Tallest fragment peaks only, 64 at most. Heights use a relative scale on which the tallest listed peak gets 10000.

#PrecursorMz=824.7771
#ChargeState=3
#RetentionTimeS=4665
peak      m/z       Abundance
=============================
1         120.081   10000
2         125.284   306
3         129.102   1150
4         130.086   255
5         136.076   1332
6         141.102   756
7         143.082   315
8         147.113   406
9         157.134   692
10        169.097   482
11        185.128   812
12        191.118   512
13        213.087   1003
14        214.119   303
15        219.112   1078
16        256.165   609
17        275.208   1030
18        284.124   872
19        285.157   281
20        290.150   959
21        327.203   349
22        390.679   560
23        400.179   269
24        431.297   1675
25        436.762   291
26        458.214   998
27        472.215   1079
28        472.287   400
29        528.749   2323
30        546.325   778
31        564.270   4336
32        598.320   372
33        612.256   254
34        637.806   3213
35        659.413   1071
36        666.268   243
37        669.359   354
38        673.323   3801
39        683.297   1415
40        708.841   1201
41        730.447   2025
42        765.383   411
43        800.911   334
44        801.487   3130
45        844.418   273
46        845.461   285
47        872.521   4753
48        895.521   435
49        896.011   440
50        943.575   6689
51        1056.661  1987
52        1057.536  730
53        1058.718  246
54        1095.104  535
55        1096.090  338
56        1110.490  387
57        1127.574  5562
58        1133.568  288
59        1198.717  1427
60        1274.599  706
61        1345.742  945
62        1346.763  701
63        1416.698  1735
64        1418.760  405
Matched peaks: {"120.081": "imm(F)", "943.575": "y10", "872.521": "y9", "801.487": "y8", "730.447": "y7", "1056.661": "y11", "1416.698": "b14", "431.297": "y4", "1198.717": "y13", "683.297": "b7", "136.076": "imm(Y)", "129.102": "y1-H2O", "219.112": "internal AF", "659.413": "y6", "275.208": "y2", "213.087": "internal PD", "290.150": "internal AFA", "284.124": "b3", "185.128": "internal LA", "546.325": "y5", "141.102": "a2", "1274.599": "b12", "157.134": "internal LA-CO", "256.165": "internal AAI", "1095.104": "y22(2+)", "191.118": "internal AF-CO", "169.097": "b2", "895.521": "y18(2+)", "147.113": "y1", "472.287": "y10(2+)", "1110.490": "b11-NH3", "327.203": "internal AAIA", "143.082": "internal AA", "214.119": "internal AAA", "436.762": "y9(2+)", "285.157": "internal AAAA", "130.086": "y1-NH3", "666.268": "b7-NH3"}
Proposed sequence: APDPSTNPYLAFAAIAAAALDGVKK - almost certain
PTMs: none
Chemical formula: C113H178N28O34
Precursor error: +1.4 ppm
Matched intensity: 64%
Bonds covered: 14 of 24
Observed mass: 2471.309 Da
Residues the ladder does not order: A1-P2, P4-N7, P8-F12, G22-V23

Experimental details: Sample details: organism: Metallosphaera javensis and Candidatus Micrarchaeota ARM-1; material: whole cells; treatment: co-culture with symbiont ARM-1. Proteins were digested with trypsin. Run on Orbitrap Exploris 480, fragmented with HCD.